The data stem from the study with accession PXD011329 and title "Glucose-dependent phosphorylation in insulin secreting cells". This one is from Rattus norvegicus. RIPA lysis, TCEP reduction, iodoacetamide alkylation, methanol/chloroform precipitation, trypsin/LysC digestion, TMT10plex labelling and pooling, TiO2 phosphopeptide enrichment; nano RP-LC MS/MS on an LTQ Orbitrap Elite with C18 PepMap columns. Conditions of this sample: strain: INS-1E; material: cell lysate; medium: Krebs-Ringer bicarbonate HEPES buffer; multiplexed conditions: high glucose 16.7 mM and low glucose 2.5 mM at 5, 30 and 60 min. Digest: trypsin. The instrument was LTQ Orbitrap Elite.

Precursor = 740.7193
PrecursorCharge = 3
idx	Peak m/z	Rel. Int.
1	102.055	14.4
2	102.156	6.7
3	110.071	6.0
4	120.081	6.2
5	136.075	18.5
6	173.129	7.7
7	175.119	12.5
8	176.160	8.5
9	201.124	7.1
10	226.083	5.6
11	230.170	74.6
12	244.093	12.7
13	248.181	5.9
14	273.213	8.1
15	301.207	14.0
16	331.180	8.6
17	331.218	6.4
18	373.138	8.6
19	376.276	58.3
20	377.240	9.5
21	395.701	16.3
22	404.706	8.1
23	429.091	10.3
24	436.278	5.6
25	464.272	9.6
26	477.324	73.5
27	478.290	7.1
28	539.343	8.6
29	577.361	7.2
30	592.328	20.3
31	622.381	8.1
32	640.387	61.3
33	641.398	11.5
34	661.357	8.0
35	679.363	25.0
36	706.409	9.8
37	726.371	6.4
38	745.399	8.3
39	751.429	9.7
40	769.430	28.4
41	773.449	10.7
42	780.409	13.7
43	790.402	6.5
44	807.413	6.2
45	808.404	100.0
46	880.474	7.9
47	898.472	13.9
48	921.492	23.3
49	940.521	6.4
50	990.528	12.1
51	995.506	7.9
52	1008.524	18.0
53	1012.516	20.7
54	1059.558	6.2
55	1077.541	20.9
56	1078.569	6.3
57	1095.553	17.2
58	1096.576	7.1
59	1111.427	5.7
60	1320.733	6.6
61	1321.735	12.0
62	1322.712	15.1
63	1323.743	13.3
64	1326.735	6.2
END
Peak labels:
m/z 376.276: y1 +K[TMT6plex]
m/z 477.324: y2 +T
m/z 640.387: y3 +Y
m/z 769.430: y4 +E
m/z 898.472: y5 +E
m/z 1012.516: y6 +N
m/z 377.240: b1 +[TMT6plex]-F
m/z 478.290: b2 +T
m/z 592.328: b3 +N
m/z 679.363: b4 +S
m/z 808.404: b5 +E
m/z 921.492: b6 +L
m/z 1008.524: b7 +S
m/z 1095.553: b8 +S
m/z 622.381: y3-H2O
m/z 661.357: b4-H2O
m/z 790.402: b5-H2O
m/z 1077.541: b8-H2O
m/z 780.409: a5
m/z 173.129: internal-LS-CO
m/z 201.124: internal-LS
m/z 226.083: internal-NE-H2O
m/z 244.093: internal-NE
m/z 373.138: internal-NEE
m/z 102.055: imm E
m/z 120.081: imm F
m/z 136.075: imm Y
m/z 230.170: tag ion
Proposed peptides:
* [TMT6plex]-FTNSELSSLNEEYTK[TMT6plex] (confidence 0.99)
Error: -0.1 ppm
Intensity explained: 68%
Bonds covered: 14 of 14
Organism: Rattus norvegicus
Observed mass: 2219.136 Da
Order taken from the database: none